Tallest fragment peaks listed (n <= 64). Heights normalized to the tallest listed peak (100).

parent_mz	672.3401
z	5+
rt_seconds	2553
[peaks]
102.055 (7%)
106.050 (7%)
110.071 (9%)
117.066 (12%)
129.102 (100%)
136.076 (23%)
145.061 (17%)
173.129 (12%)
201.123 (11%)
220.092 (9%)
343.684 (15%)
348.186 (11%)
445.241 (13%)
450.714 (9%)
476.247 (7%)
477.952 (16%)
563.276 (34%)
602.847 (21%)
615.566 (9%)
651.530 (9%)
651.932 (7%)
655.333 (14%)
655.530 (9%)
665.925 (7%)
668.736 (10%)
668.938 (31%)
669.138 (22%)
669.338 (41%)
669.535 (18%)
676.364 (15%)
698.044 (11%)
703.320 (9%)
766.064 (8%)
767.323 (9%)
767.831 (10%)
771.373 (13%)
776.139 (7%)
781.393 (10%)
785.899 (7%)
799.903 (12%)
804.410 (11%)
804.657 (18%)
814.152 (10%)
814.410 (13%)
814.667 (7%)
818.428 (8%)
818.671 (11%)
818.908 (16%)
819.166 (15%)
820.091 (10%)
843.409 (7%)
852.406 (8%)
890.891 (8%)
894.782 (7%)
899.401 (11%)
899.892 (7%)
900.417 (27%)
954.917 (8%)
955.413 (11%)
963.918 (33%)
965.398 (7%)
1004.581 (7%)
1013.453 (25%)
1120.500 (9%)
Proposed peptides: {"SGNGRELGEYGFHEYTEVKTVTVKISQKNS": "firm, 99%"}
Modified residues: none
Monoisotopic mass: 3356.6637 Da
Precursor mass error: +0.1 ppm
Source protein: Aldehyde dehydrogenase 1A1 (ALDH1A1, P00352)
Location: 472-501
Protein's organism: Homo sapiens
Precursor neutral mass: 3356.664 Da
Order taken from the database: S1-G2, N3-G8, Y10-G11, F12-T16, T20-V21, T22-K24
Matched peaks:
- imm E, 102.06
- y1, 106.05
- imm H, 110.07
- a2, 117.07
- imm Y, 136.08
- b2, 145.06
- internal-TV-CO, 173.13
- internal-TV, 201.12
- y2, 220.09
- y3, 348.19
- b9^2, 450.71
- y4, 476.25
- y13^3, 477.95
- y5, 563.28
- y11^2, 602.85
- precursor-H2O^5, 668.74
- precursor-NH3^5, 668.94
- precursor-NH3^5 M+1, 669.14
- precursor-NH3^5 M+2, 669.34
- precursor-NH3^5 M+3, 669.54
- y6, 676.36
- b8, 771.37
- y21^3, 820.09
- b16-NH3^2, 890.89
- b24^3, 894.78
- b16^2, 899.40
- b9, 900.42
- b17-H2O^2, 954.92
- b17-NH3^2, 955.41
- b17^2, 963.92
- y9, 1004.58
- b18^2, 1013.45
- b11, 1120.50

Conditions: The sample comes from Homo sapiens. Tandem mass spectra were obtained by HCD.